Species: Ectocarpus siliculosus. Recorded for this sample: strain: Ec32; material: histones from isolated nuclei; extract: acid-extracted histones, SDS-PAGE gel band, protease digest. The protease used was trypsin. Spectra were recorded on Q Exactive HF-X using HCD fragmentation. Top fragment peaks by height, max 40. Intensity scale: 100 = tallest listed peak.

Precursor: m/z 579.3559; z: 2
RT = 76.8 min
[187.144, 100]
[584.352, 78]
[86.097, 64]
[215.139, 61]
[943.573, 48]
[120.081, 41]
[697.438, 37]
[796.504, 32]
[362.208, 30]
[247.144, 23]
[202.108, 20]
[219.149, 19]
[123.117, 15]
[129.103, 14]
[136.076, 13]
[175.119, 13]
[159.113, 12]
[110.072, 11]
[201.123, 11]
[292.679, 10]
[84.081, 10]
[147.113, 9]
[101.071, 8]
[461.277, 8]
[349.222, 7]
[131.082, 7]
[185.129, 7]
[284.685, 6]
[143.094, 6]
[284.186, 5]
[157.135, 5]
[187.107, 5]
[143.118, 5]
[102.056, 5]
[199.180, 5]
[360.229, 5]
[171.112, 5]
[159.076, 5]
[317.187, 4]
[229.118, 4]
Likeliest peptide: TLFVLPQALR
Certainty: 99%
Modified residues: none | Chemical formula: C55H92N14O13 | Calculated monoisotopic mass: 1156.6968 Da | Backbone bonds with an ion: 5 of 9 | Protein match: Uncharacterized protein (Esi_0142_0040, D7FK89) | Location: 76-85 | Protein's organism: Ectocarpus siliculosus | Measured neutral mass: 1156.697 Da | Order not shown by the fragments: T1-L2, P6-L9
Labelled peaks: 86.097 -> imm L/I | 101.071 -> imm Q | 120.081 -> imm F | 157.135 -> internal-AL-CO | 175.119 -> y_1 | 185.129 -> internal-AL | 187.144 -> a_2 | 215.139 -> b_2 | 219.149 -> internal-FV-CO | 247.144 -> internal-FV | 292.679 -> y_5++ | 349.222 -> y_6++ | 360.229 -> internal-LFV | 362.208 -> b_3 | 461.277 -> b_4 | 584.352 -> y_5 | 697.438 -> y_6 | 796.504 -> y_7 | 943.573 -> y_8